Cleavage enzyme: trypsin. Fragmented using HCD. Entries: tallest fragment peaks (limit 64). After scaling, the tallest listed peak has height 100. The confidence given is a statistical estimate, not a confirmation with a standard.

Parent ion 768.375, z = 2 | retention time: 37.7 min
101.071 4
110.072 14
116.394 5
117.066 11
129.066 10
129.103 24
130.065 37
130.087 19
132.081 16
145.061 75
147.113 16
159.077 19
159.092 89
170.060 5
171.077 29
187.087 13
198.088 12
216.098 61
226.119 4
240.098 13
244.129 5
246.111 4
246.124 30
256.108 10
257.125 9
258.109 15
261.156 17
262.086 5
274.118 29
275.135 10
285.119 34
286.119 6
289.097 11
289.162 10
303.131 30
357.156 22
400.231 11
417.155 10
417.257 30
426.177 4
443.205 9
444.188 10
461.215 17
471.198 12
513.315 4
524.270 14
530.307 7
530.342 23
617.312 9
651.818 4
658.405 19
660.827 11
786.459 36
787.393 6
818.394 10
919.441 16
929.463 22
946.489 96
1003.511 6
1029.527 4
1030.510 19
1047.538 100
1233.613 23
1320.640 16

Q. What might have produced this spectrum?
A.
- SGASWTC[+57.0215]QQLRNK | 0.99

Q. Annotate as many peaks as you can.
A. 101.071 -> imm. Q, 117.066 -> a(2), 129.066 -> int(GA), 129.103 -> y(1)-H2O, 130.087 -> y(1)-NH3, 145.061 -> b(2), 147.113 -> y(1), 159.077 -> int(AS), 159.092 -> imm. W, 198.088 -> b(3)-H2O, 216.098 -> b(3), 244.129 -> y(2)-NH3, 246.124 -> int(SW-CO), 256.108 -> int(SW-H2O), 257.125 -> int(QQ), 261.156 -> y(2), 262.086 -> int(TC[+57.0215]), 274.118 -> int(SW), 275.135 -> a(4), 285.119 -> b(4)-H2O, 289.097 -> int(C[+57.0215]Q), 303.131 -> b(4), 400.231 -> y(3)-NH3, 417.155 -> int(C[+57.0215]QQ), 417.257 -> y(3), 471.198 -> b(5)-H2O, 513.315 -> y(4)-NH3, 524.270 -> y(8)(2+), 530.342 -> y(4), 617.312 -> y(9)(2+), 651.818 -> y(10)-H2O(2+), 658.405 -> y(5), 660.827 -> y(10)(2+), 786.459 -> y(6), 929.463 -> y(7)-NH3, 946.489 -> y(7), 1029.527 -> y(8)-H2O, 1030.510 -> y(8)-NH3, 1047.538 -> y(8), 1233.613 -> y(9), 1320.640 -> y(10)

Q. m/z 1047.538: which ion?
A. The signal at m/z 1047.538 corresponds to y(8), namely the last 8 residues (TCQQLRNK), charge 1+.

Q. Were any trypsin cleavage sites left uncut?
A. 1 left uncut: after R11.

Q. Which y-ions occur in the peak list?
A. y1, y2, y3, y4, y5, y6, y7, y8, y9 and y10.

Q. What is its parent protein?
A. Large ribosomal subunit protein uL29m (Mrpl47, Q8K2Y7), residues 83 to 95.